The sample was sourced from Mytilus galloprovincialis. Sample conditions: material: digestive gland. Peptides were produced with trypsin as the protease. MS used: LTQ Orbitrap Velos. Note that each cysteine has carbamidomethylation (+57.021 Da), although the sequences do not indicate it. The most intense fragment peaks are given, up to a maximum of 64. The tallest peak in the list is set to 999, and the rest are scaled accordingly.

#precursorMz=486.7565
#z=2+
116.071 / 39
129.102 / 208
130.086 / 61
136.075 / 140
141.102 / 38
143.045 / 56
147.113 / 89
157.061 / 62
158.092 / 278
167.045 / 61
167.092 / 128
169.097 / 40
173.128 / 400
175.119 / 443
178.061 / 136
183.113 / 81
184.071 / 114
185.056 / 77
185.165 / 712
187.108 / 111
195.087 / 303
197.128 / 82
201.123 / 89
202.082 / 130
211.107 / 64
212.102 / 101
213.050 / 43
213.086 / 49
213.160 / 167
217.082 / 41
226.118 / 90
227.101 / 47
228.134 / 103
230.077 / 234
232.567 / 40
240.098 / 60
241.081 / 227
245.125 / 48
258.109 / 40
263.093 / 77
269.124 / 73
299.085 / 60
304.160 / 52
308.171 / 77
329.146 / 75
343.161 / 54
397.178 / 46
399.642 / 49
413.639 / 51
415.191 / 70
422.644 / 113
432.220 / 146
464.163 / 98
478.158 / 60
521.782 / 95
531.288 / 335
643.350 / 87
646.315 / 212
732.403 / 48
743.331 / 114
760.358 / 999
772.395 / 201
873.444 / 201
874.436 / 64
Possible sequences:
#1 VLNDVQER (confident, 99%)
Precursor mass error: -5.3 ppm
Intensity explained: 51%
Cleavages seen: 7 of 7
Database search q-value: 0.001
Source protein: RNA helicase (MGAL_10B028600, A0A8B6HFM6)
Residues the ladder does not order: none
Fragment annotation: 158.092 -> y1-NH3, 175.119 -> y1, 185.165 -> a2, 202.082 -> int ND-CO, 213.160 -> b2, 228.134 -> int LN, 230.077 -> int ND, 240.098 -> int QE-H2O, 258.109 -> int QE, 304.160 -> y2, 329.146 -> int NDV, 343.161 -> int LND, 415.191 -> y3-NH3, 432.220 -> y3, 531.288 -> y4, 646.315 -> y5, 743.331 -> y6-NH3, 760.358 -> y6, 873.444 -> y7